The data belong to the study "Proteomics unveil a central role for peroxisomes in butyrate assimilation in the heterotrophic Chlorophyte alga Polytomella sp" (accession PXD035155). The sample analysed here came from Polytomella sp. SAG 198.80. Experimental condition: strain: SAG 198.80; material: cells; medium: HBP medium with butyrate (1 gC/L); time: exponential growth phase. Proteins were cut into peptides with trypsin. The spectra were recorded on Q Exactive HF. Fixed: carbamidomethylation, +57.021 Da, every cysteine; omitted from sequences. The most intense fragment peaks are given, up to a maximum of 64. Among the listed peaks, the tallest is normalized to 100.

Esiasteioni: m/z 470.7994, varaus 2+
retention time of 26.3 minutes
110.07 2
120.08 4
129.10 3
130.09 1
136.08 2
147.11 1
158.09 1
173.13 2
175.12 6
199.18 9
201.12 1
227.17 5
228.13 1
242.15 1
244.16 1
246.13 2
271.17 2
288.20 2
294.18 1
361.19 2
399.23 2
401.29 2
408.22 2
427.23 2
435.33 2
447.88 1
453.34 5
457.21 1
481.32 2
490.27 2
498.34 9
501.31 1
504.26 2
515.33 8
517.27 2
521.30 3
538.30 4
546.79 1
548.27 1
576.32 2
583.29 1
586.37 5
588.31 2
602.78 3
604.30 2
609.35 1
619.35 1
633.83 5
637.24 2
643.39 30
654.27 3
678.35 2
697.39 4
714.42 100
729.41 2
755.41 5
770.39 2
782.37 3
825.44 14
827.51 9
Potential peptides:
- LLAGAGGILR	very high, 99%
Mods: none; Chemical formula: C42H77N13O11; Precursor mass error: -2.4 ppm; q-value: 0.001
Marked peaks: 158.09 [y1-NH3] | 175.12 [y1] | 199.18 [a2] | 227.17 [b2] | 228.13 [int. GGI] | 242.15 [int. LAG] | 271.17 [y2-NH3] | 288.20 [y2] | 401.29 [y3] | 515.33 [y5] | 586.37 [y6] | 643.39 [y7] | 697.39 [y8-NH3] | 714.42 [y8] | 827.51 [y9]